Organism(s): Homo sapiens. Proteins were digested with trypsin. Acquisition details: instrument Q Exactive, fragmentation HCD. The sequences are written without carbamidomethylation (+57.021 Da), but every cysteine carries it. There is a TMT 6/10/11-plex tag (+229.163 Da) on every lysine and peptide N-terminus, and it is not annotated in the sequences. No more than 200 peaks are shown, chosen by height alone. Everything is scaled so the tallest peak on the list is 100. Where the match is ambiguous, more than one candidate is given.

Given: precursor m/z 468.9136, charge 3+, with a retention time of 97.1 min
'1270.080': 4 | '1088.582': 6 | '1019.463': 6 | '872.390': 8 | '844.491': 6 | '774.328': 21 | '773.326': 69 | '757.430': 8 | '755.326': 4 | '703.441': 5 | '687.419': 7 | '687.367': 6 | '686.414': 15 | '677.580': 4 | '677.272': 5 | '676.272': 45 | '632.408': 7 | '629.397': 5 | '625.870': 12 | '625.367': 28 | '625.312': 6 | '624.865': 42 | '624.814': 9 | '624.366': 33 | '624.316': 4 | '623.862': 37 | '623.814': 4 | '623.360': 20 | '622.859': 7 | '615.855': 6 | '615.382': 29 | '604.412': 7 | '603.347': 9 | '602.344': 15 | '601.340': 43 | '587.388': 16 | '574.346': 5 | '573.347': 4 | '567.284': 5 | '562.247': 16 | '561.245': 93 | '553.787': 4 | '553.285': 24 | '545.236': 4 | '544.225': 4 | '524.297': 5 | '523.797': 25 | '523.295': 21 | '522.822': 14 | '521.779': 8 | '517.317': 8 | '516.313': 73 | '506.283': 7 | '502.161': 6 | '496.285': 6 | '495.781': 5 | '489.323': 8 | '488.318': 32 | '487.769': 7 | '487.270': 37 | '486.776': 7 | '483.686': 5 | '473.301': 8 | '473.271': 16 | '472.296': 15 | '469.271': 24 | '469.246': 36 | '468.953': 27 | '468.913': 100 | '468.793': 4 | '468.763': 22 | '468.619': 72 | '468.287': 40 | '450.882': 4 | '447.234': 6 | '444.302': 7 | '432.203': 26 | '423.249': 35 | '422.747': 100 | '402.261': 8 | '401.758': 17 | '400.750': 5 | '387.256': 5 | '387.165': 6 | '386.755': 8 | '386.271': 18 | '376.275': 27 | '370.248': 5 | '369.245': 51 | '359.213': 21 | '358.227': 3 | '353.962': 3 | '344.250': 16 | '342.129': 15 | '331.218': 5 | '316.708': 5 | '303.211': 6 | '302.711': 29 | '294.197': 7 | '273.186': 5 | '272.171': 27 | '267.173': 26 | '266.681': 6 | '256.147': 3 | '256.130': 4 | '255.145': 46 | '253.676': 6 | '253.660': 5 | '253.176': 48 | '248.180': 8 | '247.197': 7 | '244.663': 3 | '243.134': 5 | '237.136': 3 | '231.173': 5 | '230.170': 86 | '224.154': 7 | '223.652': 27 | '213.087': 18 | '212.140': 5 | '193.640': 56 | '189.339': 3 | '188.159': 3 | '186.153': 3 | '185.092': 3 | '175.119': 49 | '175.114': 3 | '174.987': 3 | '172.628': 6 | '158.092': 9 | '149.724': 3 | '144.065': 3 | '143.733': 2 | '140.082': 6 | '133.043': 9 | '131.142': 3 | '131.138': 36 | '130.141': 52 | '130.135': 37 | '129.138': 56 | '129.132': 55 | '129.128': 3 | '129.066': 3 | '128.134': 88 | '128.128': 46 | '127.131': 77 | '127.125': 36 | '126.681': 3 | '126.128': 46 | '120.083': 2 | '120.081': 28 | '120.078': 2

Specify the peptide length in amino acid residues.
9 residues long.

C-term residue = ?
Residue: arginine (R).

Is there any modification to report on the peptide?
None.

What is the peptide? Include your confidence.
{"RFVPDECPR": "near certain, 99%"}

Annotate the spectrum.
120.081 imm. F
126.128 reporter
127.125 reporter
127.131 reporter
128.128 reporter
128.134 reporter
129.128 reporter
129.132 reporter
129.138 reporter
130.135 reporter
130.141 reporter
131.138 reporter
131.142 reporter
133.043 imm. C(cam)
158.092 y(1)-NH3
175.119 y(1)
185.092 internal PD-CO
193.640 b(1)++
213.087 internal PD
230.170 whole tag
231.173 whole tag 13C
255.145 y(2)-NH3
256.147 y(2)-NH3 13C
267.173 b(2)++
272.171 y(2)
316.708 b(3)++
342.129 internal PDE
386.271 b(1)
387.165 y(6)++
422.747 b(5)++
423.249 b(5)++ 13C
432.203 y(3)
468.913 p+++
469.246 p+++ 13C
487.270 b(6)++
487.769 b(6)++ 13C
502.161 internal PDEC
516.313 b(2)-NH3
517.317 b(2)-NH3 13C
561.245 y(4)
562.247 y(4) 13C
567.284 b(7)++
604.412 a(3)
615.382 b(3)-NH3
632.408 b(3)
676.272 y(5)
677.272 y(5) 13C
773.326 y(6)
774.328 y(6) 13C
844.491 b(5)
872.390 y(7)
1019.463 y(8)

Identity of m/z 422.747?
The ion b(5)++ accounts for m/z 422.747: the first 5 residues (RFVPD), charge 2+.

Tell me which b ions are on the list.
b1, b2, b3, b5, b6 and b7.

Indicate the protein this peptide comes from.
Peptidyl-prolyl cis-trans isomerase FKBP9 (FKBP9, O95302), residues 41 to 49.

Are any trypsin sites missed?
The enzyme failed to cut after R1, giving a count of 1.